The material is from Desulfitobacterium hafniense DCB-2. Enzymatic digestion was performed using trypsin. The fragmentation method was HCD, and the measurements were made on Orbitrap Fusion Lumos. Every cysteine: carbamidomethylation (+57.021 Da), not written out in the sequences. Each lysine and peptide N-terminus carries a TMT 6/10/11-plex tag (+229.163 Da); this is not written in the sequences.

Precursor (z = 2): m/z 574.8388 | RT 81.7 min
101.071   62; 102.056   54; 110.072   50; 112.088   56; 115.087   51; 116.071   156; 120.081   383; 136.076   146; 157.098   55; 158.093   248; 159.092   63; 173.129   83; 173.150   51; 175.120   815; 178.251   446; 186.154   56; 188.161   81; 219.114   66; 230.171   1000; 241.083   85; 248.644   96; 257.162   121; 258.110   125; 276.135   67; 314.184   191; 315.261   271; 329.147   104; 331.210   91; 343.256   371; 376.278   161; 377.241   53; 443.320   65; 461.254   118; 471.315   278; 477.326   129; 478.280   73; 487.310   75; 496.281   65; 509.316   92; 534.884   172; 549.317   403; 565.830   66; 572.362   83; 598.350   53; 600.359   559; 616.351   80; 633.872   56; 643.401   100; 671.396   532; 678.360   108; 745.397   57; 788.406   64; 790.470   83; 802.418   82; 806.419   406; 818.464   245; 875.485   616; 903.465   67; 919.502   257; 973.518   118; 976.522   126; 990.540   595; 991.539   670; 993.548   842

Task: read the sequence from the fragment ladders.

Converting the precursor at m/z 574.8388 (2+) to neutral mass gives 1147.663 Da.

Take water plus a proton (19.018) as the start and read the y series from the C-terminus:
y1 175.120: +156.102 = R
y 331.210: +156.090 = possibly R, or G + V
y 478.280: +147.070 = F
y 549.317: +71.037 = A
y 678.360: +129.043 = E
y 806.419: +128.059 = Q
Last y ion to whole peptide (MH+): 342.25 = L/I with the terminal +229.16

b series, read from the N-terminus, starting from a proton (1.007):
b1 343.256: +342.249 = L/I with the terminal +229.16
b2 471.315: +128.059 = Q
b3 600.359: +129.044 = E
b4 671.396: +71.037 = A
b5 818.464: +147.068 = F
b6 875.485: +57.021 = G
Subtract the last b ion from the whole peptide (MH+, less water): 255.17 = possibly R + V

b 875.485 plus y 175.120 differs from the neutral mass plus two protons by 99.07 = V

Sequence matched: IQEAFGVR (theoretical mass 1147.655 Da). The masses do not tell L from I, so that choice is not read from the ladders.

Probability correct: 0.99
Fragment ions:
immonium Q	101.071
immonium E	102.056
immonium R-NH3	112.088
immonium F	120.081
GV internal	157.098
y1-NH3	158.093
y1	175.120
AF internal	219.114
tag ion	230.171
y2-NH3	257.162
QE internal	258.110
AFG internal	276.135
y3-NH3	314.184
a1	315.261
QEA internal	329.147
y3	331.210
b1	343.256
a2	443.320
y4-NH3	461.254
b2	471.315
y4	478.280
y5	549.317
p-H2O²⁺	565.830
a3	572.362
b3	600.359
a4	643.401
b4	671.396
y6	678.360
y7-H2O	788.406
a5	790.470
y7	806.419
b5	818.464
b6	875.485